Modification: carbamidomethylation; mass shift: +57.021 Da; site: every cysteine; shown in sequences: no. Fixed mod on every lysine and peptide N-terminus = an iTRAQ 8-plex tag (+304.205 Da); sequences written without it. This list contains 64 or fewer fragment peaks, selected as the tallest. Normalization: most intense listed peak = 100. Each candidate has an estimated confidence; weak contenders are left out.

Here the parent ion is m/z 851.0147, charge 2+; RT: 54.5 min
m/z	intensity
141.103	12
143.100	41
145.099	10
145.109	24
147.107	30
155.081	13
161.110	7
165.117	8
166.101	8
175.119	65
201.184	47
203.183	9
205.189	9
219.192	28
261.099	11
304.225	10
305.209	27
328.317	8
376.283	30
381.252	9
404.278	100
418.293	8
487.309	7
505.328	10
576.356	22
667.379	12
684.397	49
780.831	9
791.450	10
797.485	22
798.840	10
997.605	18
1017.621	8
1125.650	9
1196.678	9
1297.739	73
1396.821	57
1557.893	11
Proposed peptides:
* VTAQSIIPGILER	very high, 99%
Monoisotopic mass: 1700.0139 Da
Intensity explained: 57%
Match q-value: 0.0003
Order not shown by the fragments: P8-E12
Explained peaks:
141.103	12	n/a
143.100	41	n/a
145.099	10	n/a
145.109	24	n/a
147.107	30	n/a
155.081	13	int PG
161.110	7	n/a
165.117	8	n/a
166.101	8	n/a
175.119	65	y1
201.184	47	n/a
203.183	9	n/a
205.189	9	n/a
219.192	28	n/a
261.099	11	n/a
304.225	10	n/a
305.209	27	tag ion
328.317	8	n/a
376.283	30	a1
381.252	9	n/a
404.278	100	b1
418.293	8	n/a
487.309	7	b2-H2O
505.328	10	b2
576.356	22	b3
667.379	12	y6-NH3
684.397	49	y6
780.831	9	n/a
791.450	10	b5
797.485	22	y7
798.840	10	n/a
997.605	18	y9
1017.621	8	b7
1125.650	9	y10
1196.678	9	y11
1297.739	73	y12
1396.821	57	n/a
1557.893	11	n/a

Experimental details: Cleavage enzyme: trypsin. Instrument for these spectra: Q Exactive.